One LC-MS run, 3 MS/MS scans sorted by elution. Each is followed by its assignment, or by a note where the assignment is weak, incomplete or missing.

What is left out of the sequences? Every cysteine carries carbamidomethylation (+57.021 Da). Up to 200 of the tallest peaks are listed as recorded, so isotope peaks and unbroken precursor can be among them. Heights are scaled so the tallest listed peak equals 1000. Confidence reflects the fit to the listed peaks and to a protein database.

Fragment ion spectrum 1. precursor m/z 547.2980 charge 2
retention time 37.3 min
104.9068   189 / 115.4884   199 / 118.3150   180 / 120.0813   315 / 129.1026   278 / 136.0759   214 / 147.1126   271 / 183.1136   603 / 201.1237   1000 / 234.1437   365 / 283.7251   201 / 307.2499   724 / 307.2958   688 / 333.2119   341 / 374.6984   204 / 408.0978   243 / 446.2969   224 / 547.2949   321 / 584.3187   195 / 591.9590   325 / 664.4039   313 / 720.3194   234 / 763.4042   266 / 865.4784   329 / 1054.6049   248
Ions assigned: 147.1126 (y1), 234.1437 (y2), 333.2119 (y3), 446.2969 (y4), 664.4039 (y6), 865.4784 (y8), 129.1026 (y1-H2O), 201.1237 (a2), 547.2949 (precursor²⁺), 120.0813 (immonium F)
Peptide: EVSNFAIVSK
Assignment confidence: almost certain, 98%
Lower-ranked matches: none found
Monoisotopic mass: 1092.5815 Da
Measured neutral mass: 1092.581 Da
Order not fixed by the main ion series: E1-V2, S3-N4, F5-A6

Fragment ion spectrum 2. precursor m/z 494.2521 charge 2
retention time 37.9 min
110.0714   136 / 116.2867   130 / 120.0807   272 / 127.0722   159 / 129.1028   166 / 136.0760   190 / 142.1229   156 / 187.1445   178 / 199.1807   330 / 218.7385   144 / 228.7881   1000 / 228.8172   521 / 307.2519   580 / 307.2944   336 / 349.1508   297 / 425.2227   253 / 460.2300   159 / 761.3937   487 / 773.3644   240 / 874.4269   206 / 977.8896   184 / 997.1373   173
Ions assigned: 425.2227 (y3), 773.3644 (y6), 874.4269 (y7), 129.1028 (y1-H2O), 187.1445 (a2), 349.1508 (internal NYA), 120.0807 (immonium F), 136.0760 (immonium Y)
Peptide: LTNYAMFK
Assignment confidence: more likely than not, 75%
Lower-ranked matches: anything else (less likely, 25%)
Measured neutral mass: 986.490 Da

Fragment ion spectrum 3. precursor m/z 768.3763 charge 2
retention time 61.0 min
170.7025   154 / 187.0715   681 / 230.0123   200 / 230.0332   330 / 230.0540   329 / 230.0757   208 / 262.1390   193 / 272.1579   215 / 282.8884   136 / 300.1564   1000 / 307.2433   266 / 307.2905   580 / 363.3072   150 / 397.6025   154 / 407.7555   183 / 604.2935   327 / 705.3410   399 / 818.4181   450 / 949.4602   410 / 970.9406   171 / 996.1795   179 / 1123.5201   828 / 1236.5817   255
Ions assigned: 1123.5201 (y9), 1236.5817 (y10), 187.0715 (b2), 300.1564 (b3), 272.1579 (a3)
Peptide: DALIQQYNNNTNK
Assignment confidence: more likely than not, 70%
Lower-ranked matches: anything else (less likely, 30%)
Measured neutral mass: 1534.738 Da

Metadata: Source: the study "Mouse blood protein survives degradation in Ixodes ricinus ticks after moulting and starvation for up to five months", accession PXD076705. Species: Ixodes ricinus. The study asks whether mouse blood proteins taken up by Ixodes ricinus larvae persist through moulting into nymphs and during later starvation, which is relevant to alpha-Gal sensitisation by ticks. Larvae were fed on mice and moulted into nymphs, and pooled nymphs were analysed at 0, 10 and 20 weeks of starvation. Unfed larvae served as the negative control. enzyme=trypsin. The measurements used Q Exactive HF as the mass spectrometer and HCD for fragmentation.